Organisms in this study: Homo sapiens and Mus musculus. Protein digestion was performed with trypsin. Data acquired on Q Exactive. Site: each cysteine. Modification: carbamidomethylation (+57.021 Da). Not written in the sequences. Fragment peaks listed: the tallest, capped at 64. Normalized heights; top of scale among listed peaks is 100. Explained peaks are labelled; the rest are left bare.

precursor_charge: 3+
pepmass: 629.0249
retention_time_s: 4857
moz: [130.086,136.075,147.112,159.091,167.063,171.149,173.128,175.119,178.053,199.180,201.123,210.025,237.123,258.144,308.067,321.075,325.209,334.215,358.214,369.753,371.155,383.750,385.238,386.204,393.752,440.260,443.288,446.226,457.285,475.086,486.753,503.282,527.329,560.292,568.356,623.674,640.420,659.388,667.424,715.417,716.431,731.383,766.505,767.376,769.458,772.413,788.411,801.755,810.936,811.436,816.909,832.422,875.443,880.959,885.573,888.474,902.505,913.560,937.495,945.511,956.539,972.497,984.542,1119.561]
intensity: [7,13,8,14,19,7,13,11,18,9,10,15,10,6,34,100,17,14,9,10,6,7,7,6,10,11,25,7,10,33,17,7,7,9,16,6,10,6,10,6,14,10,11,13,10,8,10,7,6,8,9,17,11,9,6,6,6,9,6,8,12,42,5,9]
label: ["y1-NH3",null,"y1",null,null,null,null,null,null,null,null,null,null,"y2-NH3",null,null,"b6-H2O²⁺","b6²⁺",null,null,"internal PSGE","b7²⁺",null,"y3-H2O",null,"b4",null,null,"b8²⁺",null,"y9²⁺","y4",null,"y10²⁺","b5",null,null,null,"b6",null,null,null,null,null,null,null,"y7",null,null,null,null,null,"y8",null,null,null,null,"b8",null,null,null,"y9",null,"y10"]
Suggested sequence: RSPVKVVFPSGEVVEQK [0.99]
Mods: none | Precursor mass error: +3.2 ppm | Share of listed intensity explained: 29% | Backbone bonds with an ion: 9 of 16 | From protein: rRNA methyltransferase 3, mitochondrial (MRM3, Q9HC36) | Species: Homo sapiens | Neutral mass: 1884.053 Da | Order taken from the database: R1-V4, G11-V13, V14-Q16